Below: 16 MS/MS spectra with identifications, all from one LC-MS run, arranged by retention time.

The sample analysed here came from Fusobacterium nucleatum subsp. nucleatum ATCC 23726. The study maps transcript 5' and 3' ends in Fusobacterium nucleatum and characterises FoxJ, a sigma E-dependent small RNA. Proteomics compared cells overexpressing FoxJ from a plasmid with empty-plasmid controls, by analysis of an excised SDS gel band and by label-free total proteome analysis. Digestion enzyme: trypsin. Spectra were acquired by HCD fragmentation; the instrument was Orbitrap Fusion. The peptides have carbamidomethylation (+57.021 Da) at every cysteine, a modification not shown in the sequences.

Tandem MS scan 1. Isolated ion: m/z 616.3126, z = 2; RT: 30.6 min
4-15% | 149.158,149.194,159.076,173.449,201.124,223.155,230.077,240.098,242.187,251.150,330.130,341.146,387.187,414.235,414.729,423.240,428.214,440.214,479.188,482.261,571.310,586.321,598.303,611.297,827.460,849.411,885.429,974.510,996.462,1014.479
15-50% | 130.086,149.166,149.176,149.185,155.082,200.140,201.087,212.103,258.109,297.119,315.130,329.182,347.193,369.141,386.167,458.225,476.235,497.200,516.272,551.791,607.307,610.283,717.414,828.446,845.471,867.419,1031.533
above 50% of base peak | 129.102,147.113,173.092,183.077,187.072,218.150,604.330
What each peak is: y(1) = 147.113 | y(2) = 218.150 | y(3) = 347.193 | y(4) = 476.235 | y(5) = 604.330 | y(6) = 717.414 | y(7) = 845.471 | y(7)++ = 423.240 | y(8) = 974.510 | y(9) = 1031.533 | y(9)++ = 516.272 | y(10)++ = 551.791 | b(2) = 201.087 | b(3) = 258.109 | b(8) = 885.429 | b(9) = 1014.479 | y(1)-H2O = 129.102 | y(1)-NH3 = 130.086 | y(2)-H2O = 200.140 | y(2)-NH3 = 201.124 | y(3)-H2O = 329.182 | y(4)-H2O = 458.225 | y(5)-H2O = 586.321 | y(7)-H2O = 827.460 | y(7)-NH3 = 828.446 | y(7)-H2O++ = 414.235 | y(7)-NH3++ = 414.729 | b(2)-H2O = 183.077 | b(3)-H2O = 240.098 | b(4)-H2O = 369.141 | b(5)-H2O = 497.200 | b(6)-H2O = 610.283 | b(8)-H2O = 867.419 | b(9)-H2O = 996.462 | a(2) = 173.092 | precursor-H2O++ = 607.307 | GE-CO internal = 159.076 | GE internal = 187.072 | LK internal = 242.187 | GEQ-H2O internal = 297.119 | GEQ internal = 315.130 | EEA internal = 330.130 | AGEQ internal = 386.167 | KEE internal = 387.187 | GEQL internal = 428.214
Ranking:
1. EAGEQLKEEAK (99%)
Calculated monoisotopic mass: 1230.6092 Da
Error: +1.2 ppm
Explained intensity: 84%
Species: Fusobacterium nucleatum
Order not shown by the fragments: none

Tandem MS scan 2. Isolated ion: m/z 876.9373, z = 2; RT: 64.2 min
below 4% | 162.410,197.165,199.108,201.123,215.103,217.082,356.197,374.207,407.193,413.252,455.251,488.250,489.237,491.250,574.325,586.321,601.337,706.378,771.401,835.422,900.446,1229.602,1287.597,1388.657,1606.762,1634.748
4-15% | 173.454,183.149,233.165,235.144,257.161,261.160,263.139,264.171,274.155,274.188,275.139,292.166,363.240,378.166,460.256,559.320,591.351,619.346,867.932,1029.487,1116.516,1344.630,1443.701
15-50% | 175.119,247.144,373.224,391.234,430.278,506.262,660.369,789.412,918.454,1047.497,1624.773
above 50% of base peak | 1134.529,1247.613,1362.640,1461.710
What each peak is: y(1) = 175.119 | y(2) = 274.188 | y(4) = 430.278 | y(5) = 559.320 | y(6) = 660.369 | y(7) = 789.412 | y(8) = 918.454 | y(9) = 1047.497 | y(10) = 1134.529 | y(11) = 1247.613 | y(12) = 1362.640 | y(13) = 1461.710 | y(14) = 1624.773 | b(2) = 292.166 | b(3) = 391.234 | b(4) = 506.262 | b(5) = 619.346 | b(6) = 706.378 | b(7) = 835.422 | y(2)-NH3 = 257.161 | y(4)-NH3 = 413.252 | y(7)-H2O = 771.401 | y(8)-H2O = 900.446 | y(9)-H2O = 1029.487 | y(10)-H2O = 1116.516 | y(11)-H2O = 1229.602 | y(12)-H2O = 1344.630 | y(13)-H2O = 1443.701 | y(14)-H2O = 1606.762 | b(2)-H2O = 274.155 | b(2)-NH3 = 275.139 | b(3)-H2O = 373.224 | b(3)-NH3 = 374.207 | b(4)-H2O = 488.250 | b(4)-NH3 = 489.237 | b(5)-H2O = 601.337 | a(2) = 264.171 | a(3) = 363.240 | a(5) = 591.351 | precursor-H2O++ = 867.932 | LS internal = 201.123 | VD internal = 215.103 | SE internal = 217.082 | YV-CO internal = 235.144 | YV internal = 263.139 | YVD internal = 378.166 | YVDL internal = 491.250
Ranking:
1. KYVDLSEEETEGVVR (99%)
Calculated monoisotopic mass: 1751.8578 Da
Error: +1.3 ppm
Explained intensity: 89%
Species: Fusobacterium nucleatum
Order not shown by the fragments: G12-V13

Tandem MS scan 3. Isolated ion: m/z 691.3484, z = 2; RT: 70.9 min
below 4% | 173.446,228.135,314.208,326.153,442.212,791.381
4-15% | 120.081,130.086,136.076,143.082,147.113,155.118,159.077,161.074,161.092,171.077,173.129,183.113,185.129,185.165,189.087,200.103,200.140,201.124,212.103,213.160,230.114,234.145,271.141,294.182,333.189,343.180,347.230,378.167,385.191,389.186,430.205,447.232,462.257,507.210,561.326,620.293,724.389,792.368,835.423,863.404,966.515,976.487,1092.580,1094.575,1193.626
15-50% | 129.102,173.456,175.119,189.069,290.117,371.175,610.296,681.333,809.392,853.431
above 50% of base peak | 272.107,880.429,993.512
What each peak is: y(1) = 175.119 | y(3) = 333.189 | y(4) = 447.232 | y(5) = 610.296 | y(6) = 681.333 | y(7) = 809.392 | y(8) = 880.429 | y(9) = 993.512 | y(10) = 1092.580 | y(11) = 1193.626 | b(2) = 189.069 | b(3) = 290.117 | b(4) = 389.186 | y(4)-NH3 = 430.205 | y(7)-H2O = 791.381 | y(7)-NH3 = 792.368 | y(8)-NH3 = 863.404 | y(9)-NH3 = 976.487 | b(3)-H2O = 272.107 | b(4)-H2O = 371.175 | a(2) = 161.074 | GT internal = 159.077 | TV-CO internal = 173.129 | TV-H2O internal = 183.113 | LA internal = 185.129 | VL-CO internal = 185.165 | AQ internal = 200.103 | TV internal = 201.124 | VL internal = 213.160 | AQA internal = 271.141 | TVL internal = 314.208 | imm(Y) = 136.076
Ranking:
1. GMTVLAQAYNGTR (99%)
Calculated monoisotopic mass: 1380.6820 Da
Error: +0.2 ppm
Explained intensity: 71%
Species: Fusobacterium nucleatum
Order not shown by the fragments: G1-M2, G11-T12

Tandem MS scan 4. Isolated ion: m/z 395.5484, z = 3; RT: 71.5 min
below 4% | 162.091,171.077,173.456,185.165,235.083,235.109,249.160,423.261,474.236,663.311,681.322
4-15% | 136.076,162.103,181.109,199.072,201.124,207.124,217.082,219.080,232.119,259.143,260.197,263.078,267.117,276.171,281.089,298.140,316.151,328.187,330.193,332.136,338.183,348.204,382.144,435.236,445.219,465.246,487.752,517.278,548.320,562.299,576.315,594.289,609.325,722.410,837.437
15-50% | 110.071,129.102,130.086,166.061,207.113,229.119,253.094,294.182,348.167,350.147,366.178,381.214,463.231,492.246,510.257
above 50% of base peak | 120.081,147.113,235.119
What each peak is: y(1) = 147.113 | y(2) = 294.182 | y(3) = 381.214 | y(4) = 510.257 | y(5) = 609.325 | y(6) = 722.410 | y(7) = 837.437 | y(8)++ = 487.752 | b(3) = 348.204 | b(4) = 463.231 | b(4)++ = 232.119 | b(5) = 576.315 | y(1)-H2O = 129.102 | y(1)-NH3 = 130.086 | y(2)-H2O = 276.171 | y(4)-H2O = 492.246 | b(3)-H2O = 330.193 | b(4)-H2O = 445.219 | a(4) = 435.236 | a(5) = 548.320 | ES-H2O internal = 199.072 | DL-CO internal = 201.124 | SF-CO internal = 207.113 | PH-CO internal = 207.124 | ES internal = 217.082 | DL internal = 229.119 | SF internal = 235.109 | PH internal = 235.119 | HD internal = 253.094 | VES-H2O internal = 298.140 | VES internal = 316.151 | DLV internal = 328.187 | PHD internal = 350.147 | HDL internal = 366.178 | HDLV internal = 465.246 | PHDLV internal = 562.299 | imm(H) = 110.071 | imm(F) = 120.081
Ranking:
1. LPHDLVESFK (99%)
Calculated monoisotopic mass: 1183.6237 Da
Error: -0.3 ppm
Explained intensity: 83%
Species: Fusobacterium nucleatum
Order not shown by the fragments: L1-P2

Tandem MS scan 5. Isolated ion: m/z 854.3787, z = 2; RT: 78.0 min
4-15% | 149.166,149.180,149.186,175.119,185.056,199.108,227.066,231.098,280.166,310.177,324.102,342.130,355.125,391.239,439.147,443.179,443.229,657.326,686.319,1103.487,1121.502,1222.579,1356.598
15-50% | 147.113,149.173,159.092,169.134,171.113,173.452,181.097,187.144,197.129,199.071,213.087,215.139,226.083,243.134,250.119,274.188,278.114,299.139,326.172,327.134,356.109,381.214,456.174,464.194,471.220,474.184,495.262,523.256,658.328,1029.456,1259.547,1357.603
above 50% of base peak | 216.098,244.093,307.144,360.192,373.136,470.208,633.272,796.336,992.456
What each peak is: y(1) = 147.113 | y(2) = 307.144 | y(3) = 470.208 | y(4) = 633.272 | y(5) = 796.336 | y(7) = 992.456 | y(8) = 1121.502 | b(2) = 244.093 | b(3) = 373.136 | b(4) = 474.184 | y(8)-H2O = 1103.487 | b(2)-H2O = 226.083 | b(2)-NH3 = 227.066 | b(3)-H2O = 355.125 | b(3)-NH3 = 356.109 | b(4)-H2O = 456.174 | a(2) = 216.098 | PV-CO internal = 169.134 | TL-CO internal = 187.144 | PV internal = 197.129 | ET-H2O internal = 213.087 | TL internal = 215.139 | ET internal = 231.098 | LE internal = 243.134 | YY-CO internal = 299.139 | YC internal = 324.102 | EPV internal = 326.172 | YY internal = 327.134 | PVY internal = 360.192 | PVYY internal = 523.256 | PVYYY internal = 686.319
Ranking:
1. NEETLEPVYYYCK (90%)
Calculated monoisotopic mass: 1706.7498 Da
Error: -4.1 ppm
Explained intensity: 66%
Species: Fusobacterium nucleatum
Order not shown by the fragments: N1-E2, P7-V8

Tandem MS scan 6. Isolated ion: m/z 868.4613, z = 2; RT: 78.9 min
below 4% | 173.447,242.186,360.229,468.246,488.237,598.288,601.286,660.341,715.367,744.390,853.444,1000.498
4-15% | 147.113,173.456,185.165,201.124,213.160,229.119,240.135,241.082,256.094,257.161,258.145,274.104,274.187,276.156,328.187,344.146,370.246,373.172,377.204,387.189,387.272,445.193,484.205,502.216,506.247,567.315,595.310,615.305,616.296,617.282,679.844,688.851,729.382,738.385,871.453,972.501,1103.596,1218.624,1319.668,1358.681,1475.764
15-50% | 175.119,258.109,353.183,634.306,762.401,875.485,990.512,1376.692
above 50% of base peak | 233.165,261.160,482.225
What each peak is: y(1) = 147.113 | y(2) = 276.156 | y(3) = 377.204 | y(4) = 506.247 | y(5) = 634.306 | y(6) = 762.401 | y(7) = 875.485 | y(8) = 990.512 | y(9) = 1103.596 | y(10) = 1218.624 | y(11) = 1319.668 | y(11)++ = 660.341 | y(12) = 1376.692 | y(12)++ = 688.851 | y(13) = 1475.764 | y(13)++ = 738.385 | b(2) = 261.160 | b(3) = 360.229 | y(2)-H2O = 258.145 | y(4)-H2O = 488.237 | y(5)-H2O = 616.296 | y(5)-NH3 = 617.282 | y(6)-H2O = 744.390 | y(8)-H2O = 972.501 | y(12)-H2O = 1358.681 | y(12)-H2O++ = 679.844 | y(13)-H2O++ = 729.382 | a(2) = 233.165 | LV-CO internal = 185.165 | DI-CO internal = 201.124 | LV internal = 213.160 | DI internal = 229.119 | LK internal = 242.186 | GTD-H2O internal = 256.094 | KQ internal = 257.161 | QE internal = 258.109 | GTD internal = 274.104 | DID internal = 344.146 | LKQ internal = 370.246 | VGTD internal = 373.172 | GTDI internal = 387.189 | TDID internal = 445.193
Ranking:
1. FLVGTDIDLKQETEK (99%)
Calculated monoisotopic mass: 1734.9040 Da
Error: +2.3 ppm
Explained intensity: 71%
Species: Fusobacterium nucleatum
Order not shown by the fragments: F1-L2

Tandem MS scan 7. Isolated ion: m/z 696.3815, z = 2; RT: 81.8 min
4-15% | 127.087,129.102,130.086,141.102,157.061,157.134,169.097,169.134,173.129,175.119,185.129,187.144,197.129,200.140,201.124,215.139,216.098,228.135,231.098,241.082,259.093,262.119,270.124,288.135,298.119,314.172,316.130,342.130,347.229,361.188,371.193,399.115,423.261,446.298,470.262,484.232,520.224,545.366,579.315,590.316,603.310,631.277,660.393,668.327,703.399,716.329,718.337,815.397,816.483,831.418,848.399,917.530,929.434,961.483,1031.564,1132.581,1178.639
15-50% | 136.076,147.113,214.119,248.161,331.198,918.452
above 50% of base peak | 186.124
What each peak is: y(1) = 147.113 | y(2) = 248.161 | y(3) = 347.229 | y(4) = 446.298 | y(5) = 545.366 | y(6) = 660.393 | y(8) = 816.483 | y(9) = 917.530 | y(11) = 1178.639 | b(2) = 214.119 | b(3) = 361.188 | y(1)-H2O = 129.102 | y(1)-NH3 = 130.086 | b(9)-NH3 = 929.434 | a(2) = 186.124 | VT-CO internal = 173.129 | VT internal = 201.124 | NT internal = 216.098 | FN internal = 262.119 | VDV internal = 314.172 | GVDV internal = 371.193
Ranking:
1. NVFNTGVDVVVTK (99%)
Calculated monoisotopic mass: 1390.7456 Da
Error: +2.0 ppm
Explained intensity: 46%
Species: Fusobacterium nucleatum
Order not shown by the fragments: N1-V2, G6-V7

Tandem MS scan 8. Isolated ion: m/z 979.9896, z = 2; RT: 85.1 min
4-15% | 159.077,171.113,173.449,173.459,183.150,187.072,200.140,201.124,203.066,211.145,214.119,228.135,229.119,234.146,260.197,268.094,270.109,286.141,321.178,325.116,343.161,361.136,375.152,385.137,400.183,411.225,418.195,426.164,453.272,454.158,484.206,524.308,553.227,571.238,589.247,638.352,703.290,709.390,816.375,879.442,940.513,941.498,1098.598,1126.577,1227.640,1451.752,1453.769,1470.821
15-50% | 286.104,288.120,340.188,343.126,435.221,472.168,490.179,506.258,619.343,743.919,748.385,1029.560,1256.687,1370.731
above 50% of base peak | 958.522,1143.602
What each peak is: y(2) = 234.146 | y(3) = 321.178 | y(4) = 435.221 | y(5) = 506.258 | y(6) = 619.343 | y(7) = 748.385 | y(9) = 958.522 | y(10) = 1029.560 | y(11) = 1143.602 | y(12) = 1256.687 | y(13) = 1370.731 | b(2) = 203.066 | b(4) = 361.136 | b(5) = 490.179 | b(6) = 589.247 | b(7) = 703.290 | b(8) = 816.375 | y(4)-NH3 = 418.195 | y(9)-H2O = 940.513 | y(9)-NH3 = 941.498 | y(11)-NH3 = 1126.577 | b(3)-H2O = 286.104 | b(4)-H2O = 343.126 | b(5)-H2O = 472.168 | b(6)-H2O = 571.238 | TG internal = 159.077 | PI-CO internal = 183.150 | GE internal = 187.072 | NI-CO internal = 200.140 | EV-CO internal = 201.124 | PI internal = 211.145 | VN internal = 214.119 | NI internal = 228.135 | EV internal = 229.119 | TGE-H2O internal = 270.109 | GEV internal = 286.141 | TGE internal = 288.120 | PIE internal = 340.188 | EVN internal = 343.161 | STGE internal = 375.152 | GEVN internal = 400.183 | APIE internal = 411.225 | PIEL internal = 453.272 | PIELA internal = 524.308 | PIELAN internal = 638.352
Ranking:
1. DSTGEVNINAPIELANSSK (99%)
Calculated monoisotopic mass: 1957.9593 Da
Error: +2.7 ppm
Explained intensity: 83%
Species: Fusobacterium nucleatum
Order not shown by the fragments: D1-S2, T3-G4, P11-I12, S18-K19

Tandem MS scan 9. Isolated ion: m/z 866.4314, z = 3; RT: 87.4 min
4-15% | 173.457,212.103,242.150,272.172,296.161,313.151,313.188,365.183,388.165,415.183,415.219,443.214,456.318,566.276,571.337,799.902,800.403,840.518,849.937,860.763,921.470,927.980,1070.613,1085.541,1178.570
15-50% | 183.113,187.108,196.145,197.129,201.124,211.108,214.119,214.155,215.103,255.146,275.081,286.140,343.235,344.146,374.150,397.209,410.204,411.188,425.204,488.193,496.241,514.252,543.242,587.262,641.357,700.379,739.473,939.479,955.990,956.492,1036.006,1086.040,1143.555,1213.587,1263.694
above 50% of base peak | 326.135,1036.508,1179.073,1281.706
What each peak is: y(2) = 272.172 | y(4) = 571.337 | y(5) = 700.379 | y(10) = 1213.587 | y(14)++ = 799.902 | y(18)++ = 955.990 | y(19)++ = 1036.006 | y(20)++ = 1085.541 | y(22)++ = 1178.570 | b(2) = 242.150 | b(3) = 313.188 | y(2)-NH3 = 255.146 | y(8)-H2O++ = 514.252 | b(3)-NH3 = 296.161 | b(4)-H2O = 410.204 | b(4)-NH3 = 411.188 | a(2) = 214.155 | precursor-NH3+++ = 860.763 | GGV internal = 214.119 | CGG internal = 275.081 | ADV internal = 286.140 | VCGG internal = 374.150 | y(14)++ iso1 = 800.403 | y(18)++ iso1 = 956.492 | y(20)++ iso1 = 1086.040
Ranking:
1. QLADVCGGVVGATRPATEDEWIPR (90%)
Calculated monoisotopic mass: 2596.2704 Da
Error: +0.8 ppm
Explained intensity: 37%
Order not shown by the fragments: Q1-L2, G7-V10, G11-R14, P15-D19, W21-I22, P23-R24

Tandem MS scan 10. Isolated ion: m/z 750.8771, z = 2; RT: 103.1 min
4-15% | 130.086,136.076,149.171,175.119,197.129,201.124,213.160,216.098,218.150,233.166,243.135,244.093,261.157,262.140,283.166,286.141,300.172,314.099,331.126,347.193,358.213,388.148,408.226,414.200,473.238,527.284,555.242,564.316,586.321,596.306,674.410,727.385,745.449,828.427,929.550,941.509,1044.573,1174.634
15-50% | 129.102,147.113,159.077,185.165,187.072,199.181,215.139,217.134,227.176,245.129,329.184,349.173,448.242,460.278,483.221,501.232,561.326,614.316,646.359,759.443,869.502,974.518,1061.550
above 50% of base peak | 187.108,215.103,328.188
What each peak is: y(1) = 147.113 | y(2) = 261.157 | y(3) = 408.226 | y(5) = 564.316 | y(6) = 727.385 | y(7) = 828.427 | y(8) = 941.509 | b(2) = 187.072 | y(1)-H2O = 129.102 | y(1)-NH3 = 130.086 | a(2) = 159.077 | imm(Y) = 136.076
Ranking:
1. DAEPFLTYGVFNK (90%)
Calculated monoisotopic mass: 1499.7296 Da
Error: +6.7 ppm
Explained intensity: 16%
Species: Fusobacterium nucleatum
Order not shown by the fragments: D1-A2, E3-F5, G9-V10

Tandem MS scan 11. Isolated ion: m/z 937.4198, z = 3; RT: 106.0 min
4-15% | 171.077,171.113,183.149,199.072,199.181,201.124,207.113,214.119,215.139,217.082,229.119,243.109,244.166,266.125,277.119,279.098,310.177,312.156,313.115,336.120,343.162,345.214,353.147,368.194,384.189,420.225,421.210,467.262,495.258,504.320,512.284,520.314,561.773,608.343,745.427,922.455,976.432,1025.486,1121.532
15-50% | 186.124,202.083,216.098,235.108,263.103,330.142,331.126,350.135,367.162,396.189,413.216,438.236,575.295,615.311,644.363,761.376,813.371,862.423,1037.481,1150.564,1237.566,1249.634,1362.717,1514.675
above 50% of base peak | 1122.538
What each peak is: y(2) = 310.177 | y(3) = 438.236 | y(4) = 575.295 | y(5) = 761.376 | y(6) = 862.423 | y(7) = 1025.486 | y(8) = 1122.538 | y(8)++ = 561.773 | y(9) = 1237.566 | y(12) = 1514.675 | b(2) = 216.098 | b(3) = 330.142 | y(3)-H2O = 420.225 | y(3)-NH3 = 421.210 | b(2)-NH3 = 199.072 | b(3)-NH3 = 313.115 | GYD internal = 336.120 | NVE internal = 343.162 | SFD internal = 350.135 | PYTWHQ internal = 813.371
Ranking:
1. TNNVELSFDFEGGYDPYTWHQYK (99%)
Calculated monoisotopic mass: 2809.2296 Da
Error: +2.8 ppm
Explained intensity: 44%
Species: Fusobacterium nucleatum
Order not shown by the fragments: T1-N2, V4-E11, G12-Y14, Y22-K23

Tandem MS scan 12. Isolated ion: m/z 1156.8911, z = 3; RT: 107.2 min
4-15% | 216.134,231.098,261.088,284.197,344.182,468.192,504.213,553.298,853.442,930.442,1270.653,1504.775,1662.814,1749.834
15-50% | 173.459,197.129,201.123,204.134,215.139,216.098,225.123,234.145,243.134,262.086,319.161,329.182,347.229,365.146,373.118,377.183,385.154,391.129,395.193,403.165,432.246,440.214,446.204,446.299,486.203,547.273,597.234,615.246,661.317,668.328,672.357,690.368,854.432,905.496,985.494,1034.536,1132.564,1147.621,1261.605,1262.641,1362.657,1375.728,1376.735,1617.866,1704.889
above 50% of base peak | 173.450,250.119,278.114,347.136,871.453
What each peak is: y(2) = 234.145 | y(3) = 347.229 | y(4) = 446.299 | y(6) = 690.368 | y(8) = 905.496 | y(9) = 1034.536 | y(10) = 1147.621 | y(11) = 1262.641 | y(12) = 1375.728 | y(13) = 1504.775 | y(14) = 1617.866 | y(15) = 1704.889 | b(2) = 243.134 | b(3) = 403.165 | b(4) = 504.213 | y(2)-H2O = 216.134 | y(6)-H2O = 672.357 | b(2)-H2O = 225.123 | b(3)-H2O = 385.154 | b(4)-H2O = 486.203 | b(5)-H2O = 615.246 | a(2) = 215.139 | LTN internal = 329.182 | TEL internal = 344.182 | CTE-H2O internal = 373.118 | CTE internal = 391.129 | y(12) iso1 = 1376.735
Ranking:
1. ELCTELTNLYNNNNASLELDLESKEDVISK (99%)
Calculated monoisotopic mass: 3467.6614 Da
Error: -2.9 ppm
Explained intensity: 37%
Species: Fusobacterium nucleatum
Order not shown by the fragments: E1-L2, E5-A15, S23-K24, E25-D26, S29-K30

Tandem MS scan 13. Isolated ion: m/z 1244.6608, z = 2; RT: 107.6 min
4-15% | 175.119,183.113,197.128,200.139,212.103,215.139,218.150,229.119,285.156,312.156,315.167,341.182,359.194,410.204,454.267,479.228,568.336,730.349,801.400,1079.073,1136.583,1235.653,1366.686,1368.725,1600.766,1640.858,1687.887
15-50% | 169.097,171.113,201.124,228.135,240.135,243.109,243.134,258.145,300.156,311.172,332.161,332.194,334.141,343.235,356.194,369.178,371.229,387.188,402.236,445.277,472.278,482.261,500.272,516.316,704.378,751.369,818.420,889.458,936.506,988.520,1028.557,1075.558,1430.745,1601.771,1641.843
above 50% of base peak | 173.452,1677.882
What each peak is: y(2) = 218.150 | y(3) = 332.194 | y(4) = 445.277 | y(5) = 516.316 | y(7) = 704.378 | y(8) = 818.420 | y(9) = 889.458 | y(10) = 988.520 | y(11) = 1075.558 | y(15) = 1430.745 | y(18) = 1687.887 | b(2) = 201.124 | b(3) = 258.145 | b(4) = 371.229 | b(5) = 500.272 | y(2)-H2O = 200.139 | y(3)-NH3 = 315.167 | y(8)-NH3 = 801.400 | b(2)-H2O = 183.113 | b(3)-H2O = 240.135 | b(5)-H2O = 482.261 | a(4) = 343.235 | a(5) = 472.278 | precursor-H2O++ = 1235.653 | GQG internal = 243.109 | VAN internal = 285.156 | GIE internal = 300.156 | LGQG internal = 356.194 | ISTG internal = 359.194 | SGIE internal = 387.188
Ranking:
1. LSGIEISTGSLGQGLSVANGMALNAK (99%)
Calculated monoisotopic mass: 2487.3003 Da
Error: +2.7 ppm
Explained intensity: 48%
Species: Fusobacterium nucleatum
Order not shown by the fragments: L1-S2, I6-T8, G9-L11, G12-L15, G20-M21, A25-K26

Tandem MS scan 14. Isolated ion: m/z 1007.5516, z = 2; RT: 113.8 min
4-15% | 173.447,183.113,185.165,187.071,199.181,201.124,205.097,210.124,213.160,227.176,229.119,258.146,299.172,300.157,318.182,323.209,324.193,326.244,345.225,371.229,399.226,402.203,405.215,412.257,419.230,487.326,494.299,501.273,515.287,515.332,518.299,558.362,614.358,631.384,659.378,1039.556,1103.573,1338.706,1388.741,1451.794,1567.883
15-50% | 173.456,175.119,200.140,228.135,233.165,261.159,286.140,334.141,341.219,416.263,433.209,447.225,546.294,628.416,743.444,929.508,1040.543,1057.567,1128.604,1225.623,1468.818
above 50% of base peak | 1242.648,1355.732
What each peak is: y(1) = 175.119 | y(3) = 345.225 | y(4) = 416.263 | y(5) = 515.332 | y(6) = 628.416 | y(7) = 743.444 | y(9) = 929.508 | y(10) = 1057.567 | y(11) = 1128.604 | y(12) = 1242.648 | y(13) = 1355.732 | y(14) = 1468.818 | y(15) = 1567.883 | b(2) = 261.159 | b(3) = 318.182 | b(4) = 447.225 | b(5) = 546.294 | b(6) = 659.378 | y(10)-H2O = 1039.556 | y(10)-NH3 = 1040.543 | y(12)-NH3 = 1225.623 | y(13)-NH3 = 1338.706 | y(14)-NH3 = 1451.794 | a(2) = 233.165 | a(4) = 419.230 | a(5) = 518.299 | a(6) = 631.384 | VL-CO internal = 185.165 | GE internal = 187.071 | LL-CO internal = 199.181 | LN-CO internal = 200.140 | EV-CO internal = 201.124 | FG internal = 205.097 | VL internal = 213.160 | LL internal = 227.176 | LN internal = 228.135 | EV internal = 229.119 | GEV internal = 286.140 | LNA internal = 299.172 | VLL internal = 326.244 | FGE internal = 334.141 | LLN internal = 341.219 | GEVL internal = 399.226 | LLNA internal = 412.257 | FGEV internal = 433.209
Ranking:
1. IFGEVLLNAQGEDIVAGIR (99%)
Calculated monoisotopic mass: 2013.0895 Da
Error: -0.4 ppm
Explained intensity: 87%
Species: Fusobacterium nucleatum
Order not shown by the fragments: I1-F2, G11-E12, G17-I18

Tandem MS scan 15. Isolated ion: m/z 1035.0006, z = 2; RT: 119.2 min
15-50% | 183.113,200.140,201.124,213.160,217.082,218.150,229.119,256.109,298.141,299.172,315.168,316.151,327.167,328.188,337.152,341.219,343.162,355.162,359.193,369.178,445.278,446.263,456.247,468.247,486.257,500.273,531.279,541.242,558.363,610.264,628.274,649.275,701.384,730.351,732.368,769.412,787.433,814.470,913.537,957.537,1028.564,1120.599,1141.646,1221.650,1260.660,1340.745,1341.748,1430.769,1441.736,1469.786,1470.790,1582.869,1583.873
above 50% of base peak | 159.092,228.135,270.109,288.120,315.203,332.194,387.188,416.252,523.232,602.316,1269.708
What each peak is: y(2) = 218.150 | y(3) = 332.194 | y(4) = 445.278 | y(5) = 558.363 | y(7) = 787.433 | y(9) = 957.537 | y(10) = 1120.599 | y(11) = 1221.650 | y(13) = 1441.736 | b(4) = 355.162 | b(5) = 541.242 | b(6) = 628.274 | y(2)-H2O = 200.140 | y(2)-NH3 = 201.124 | y(3)-NH3 = 315.168 | b(4)-H2O = 337.152 | b(5)-H2O = 523.232 | b(6)-H2O = 610.264 | a(2) = 183.113 | a(4) = 327.167 | INA internal = 299.172 | IIN internal = 341.219 | IND internal = 343.162 | INDI internal = 456.247 | imm(W) = 159.092
Ranking:
1. (pyro)-QVGSWSGYTYGINDIINAK (99%)
Calculated monoisotopic mass: 2067.9902 Da
Error: -1.7 ppm
Explained intensity: 38%
Species: Fusobacterium nucleatum
Order not shown by the fragments: Q1-S4, G7-Y8, G11-I12, N13-D14, A18-K19
Probably mixed in: ASEVVLEAGALDVLVADTPAK (2+), giving b(3) = 288.120 | y(3) = 315.203 | b(4) = 387.188 | y(4) = 416.252 | b(5) = 486.257 | y(5) = 531.279 | y(6) = 602.316 | y(7) = 701.384 | y(8) = 814.470 | y(9) = 913.537 | y(10) = 1028.564 | y(11) = 1141.646 | y(13) = 1269.708 | y(14) = 1340.745 | y(15) = 1469.786 | y(16) = 1582.869

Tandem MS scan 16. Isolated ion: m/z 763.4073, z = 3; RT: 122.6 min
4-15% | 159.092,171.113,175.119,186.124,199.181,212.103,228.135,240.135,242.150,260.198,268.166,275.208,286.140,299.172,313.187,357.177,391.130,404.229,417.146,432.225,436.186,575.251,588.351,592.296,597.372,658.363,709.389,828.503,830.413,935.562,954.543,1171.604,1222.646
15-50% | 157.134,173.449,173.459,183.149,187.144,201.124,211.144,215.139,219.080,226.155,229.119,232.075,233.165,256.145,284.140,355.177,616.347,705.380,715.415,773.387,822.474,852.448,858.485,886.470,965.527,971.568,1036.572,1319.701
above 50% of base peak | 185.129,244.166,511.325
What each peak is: y(2) = 244.166 | y(5) = 511.325 | y(6) = 658.363 | y(7) = 773.387 | y(8) = 886.470 | y(11) = 1171.604 | b(2) = 185.129 | b(7) = 616.347 | b(8) = 715.415 | b(9) = 828.503 | y(2)-H2O = 226.155 | y(7)-CH4SO = 709.389 | y(8)-CH4SO = 822.474 | y(9)-CH4SO = 935.562 | a(2) = 157.134 | a(7) = 588.351 | AVG internal = 228.135 | PGL internal = 268.166 | GDI internal = 286.140 | AVGA internal = 299.172 | AGDI internal = 357.177 | M(ox)AGD internal = 391.130 | DM(ox)PG internal = 417.146
Ranking:
1. LAVGAGFVIAM(ox)AGDIIDM(ox)PGLPK (90%)
Calculated monoisotopic mass: 2287.1956 Da
Error: +1.9 ppm
Explained intensity: 45%
Species: Fusobacterium nucleatum
Order not shown by the fragments: L1-A2, V3-F7, A10-A12, G13-I15, P19-L21, P22-K23